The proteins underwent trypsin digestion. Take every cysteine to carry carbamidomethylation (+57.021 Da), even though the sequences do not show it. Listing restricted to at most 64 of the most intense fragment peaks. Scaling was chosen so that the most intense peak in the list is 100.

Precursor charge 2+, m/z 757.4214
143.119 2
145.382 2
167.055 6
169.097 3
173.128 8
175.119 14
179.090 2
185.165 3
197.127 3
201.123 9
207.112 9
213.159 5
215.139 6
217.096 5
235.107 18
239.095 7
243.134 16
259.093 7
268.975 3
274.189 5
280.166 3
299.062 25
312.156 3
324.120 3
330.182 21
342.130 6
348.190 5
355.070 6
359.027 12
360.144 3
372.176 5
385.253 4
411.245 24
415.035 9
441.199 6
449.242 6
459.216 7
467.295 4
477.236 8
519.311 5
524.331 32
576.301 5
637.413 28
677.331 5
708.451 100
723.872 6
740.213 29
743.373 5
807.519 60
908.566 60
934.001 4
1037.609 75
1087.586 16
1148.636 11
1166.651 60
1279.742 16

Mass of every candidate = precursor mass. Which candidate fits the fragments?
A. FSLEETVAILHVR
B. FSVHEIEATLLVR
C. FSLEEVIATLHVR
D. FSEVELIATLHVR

FSLEETVAILHVR, choice A.

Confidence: 0.99
Peak identities: int(SL-28) at 173.128 | y1 at 175.119 | int(SL) at 201.123 | a2 at 207.112 | int(LE-28) at 215.139 | b2-18 at 217.096 | b2 at 235.107 | int(LE) at 243.134 | int(EE) at 259.093 | y2 at 274.189 | b3-18 at 330.182 | b3 at 348.190 | int(LEE) at 372.176 | y3 at 411.245 | a4 at 449.242 | b4 at 477.236 | y9(2+) at 519.311 | y4 at 524.331 | y5 at 637.413 | y6 at 708.451 | y7 at 807.519 | y8 at 908.566 | y9 at 1037.609 | y10-18 at 1148.636 | y10 at 1166.651 | y11 at 1279.742